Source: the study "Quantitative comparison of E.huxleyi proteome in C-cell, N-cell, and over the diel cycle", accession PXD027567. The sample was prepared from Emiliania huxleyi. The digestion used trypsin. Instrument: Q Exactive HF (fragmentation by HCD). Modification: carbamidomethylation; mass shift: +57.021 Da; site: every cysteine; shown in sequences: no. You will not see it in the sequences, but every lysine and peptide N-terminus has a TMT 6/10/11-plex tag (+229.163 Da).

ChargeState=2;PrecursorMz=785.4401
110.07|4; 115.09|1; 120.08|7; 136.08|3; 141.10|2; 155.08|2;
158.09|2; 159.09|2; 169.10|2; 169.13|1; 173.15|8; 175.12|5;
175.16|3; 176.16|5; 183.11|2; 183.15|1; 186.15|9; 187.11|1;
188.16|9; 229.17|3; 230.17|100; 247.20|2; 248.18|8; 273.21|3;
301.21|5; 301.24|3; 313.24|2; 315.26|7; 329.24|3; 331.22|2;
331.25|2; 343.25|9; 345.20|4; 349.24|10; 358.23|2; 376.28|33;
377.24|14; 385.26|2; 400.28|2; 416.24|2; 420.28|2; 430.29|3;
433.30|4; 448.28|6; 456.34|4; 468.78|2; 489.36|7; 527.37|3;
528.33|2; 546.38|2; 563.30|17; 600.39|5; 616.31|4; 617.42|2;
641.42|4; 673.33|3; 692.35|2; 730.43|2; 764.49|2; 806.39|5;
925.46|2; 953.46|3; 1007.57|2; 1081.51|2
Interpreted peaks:
376.28: y1
489.36: y2
617.42: y3
764.49: y4
1007.57: y6
377.24: b1
448.28: b2
563.30: b3
692.35: b4
806.39: b5
953.46: b6
1081.51: b7
600.39: y3-NH3
349.24: a1
420.28: a2
925.46: a6
120.08: imm(F)
230.17: tag ion
Top hit: FADENFQLK (99%)
Formula: C67[13C]8H114N14[15N]2O20; Error: +3.3 ppm; Matched intensity: 59%; Bond coverage: 8 of 8; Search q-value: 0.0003; Observed mass: 1568.866 Da; Residues whose order the peaks leave open: none